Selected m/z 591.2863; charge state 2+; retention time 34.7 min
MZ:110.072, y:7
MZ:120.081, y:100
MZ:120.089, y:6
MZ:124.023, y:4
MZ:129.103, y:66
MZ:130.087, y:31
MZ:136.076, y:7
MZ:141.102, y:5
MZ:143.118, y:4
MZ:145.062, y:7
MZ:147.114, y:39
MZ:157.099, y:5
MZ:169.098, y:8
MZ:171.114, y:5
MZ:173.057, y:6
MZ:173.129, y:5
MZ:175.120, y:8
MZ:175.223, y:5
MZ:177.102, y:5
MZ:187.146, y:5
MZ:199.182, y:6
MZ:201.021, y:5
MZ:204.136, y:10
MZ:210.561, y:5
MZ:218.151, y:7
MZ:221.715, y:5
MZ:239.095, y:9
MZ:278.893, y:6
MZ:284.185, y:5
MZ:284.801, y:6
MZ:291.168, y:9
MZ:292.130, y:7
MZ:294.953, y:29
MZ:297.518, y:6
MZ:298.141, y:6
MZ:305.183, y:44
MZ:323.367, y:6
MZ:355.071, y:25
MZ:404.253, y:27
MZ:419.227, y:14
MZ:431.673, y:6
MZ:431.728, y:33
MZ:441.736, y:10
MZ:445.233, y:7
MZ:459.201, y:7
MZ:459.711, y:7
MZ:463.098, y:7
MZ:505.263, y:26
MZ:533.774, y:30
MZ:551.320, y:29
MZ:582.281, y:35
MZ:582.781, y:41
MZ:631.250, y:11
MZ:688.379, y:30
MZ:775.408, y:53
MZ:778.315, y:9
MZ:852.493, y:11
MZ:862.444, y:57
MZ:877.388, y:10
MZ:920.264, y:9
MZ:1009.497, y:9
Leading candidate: N[Deamidated]GFSSHFVSAK
Reliability: almost certain, 99%
Modified residues: deamidation on N1
Formula: C53H76N14O17
Monoisotopic mass: 1180.5513 Da
Bonds covered: 10 of 10
Protein's organism: Homo sapiens
Neutral mass: 1180.558 Da
Order not fixed by the main ion series: none
Peaks accounted for: 120.081 imm. F | 129.103 y1-H2O | 862.444 y8 | 775.408 y7 | 305.183 y3 | 582.781 precursor-NH3++ | 147.114 y1 | 582.281 precursor-H2O++ | 431.728 y8++ | 130.087 y1-NH3 | 533.774 y10++ | 688.379 y6 | 551.320 y5 | 404.253 y4 | 505.263 y9++ | 631.250 b6 | 877.388 b8 | 1009.497 y9 | 778.315 b7 | 145.062 a2 | 218.151 y2 | 459.201 int FSSH | 292.130 a3 | 110.072 imm. H | 173.057 b2

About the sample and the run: Sample origin: Homo sapiens. Peptides were fragmented with HCD.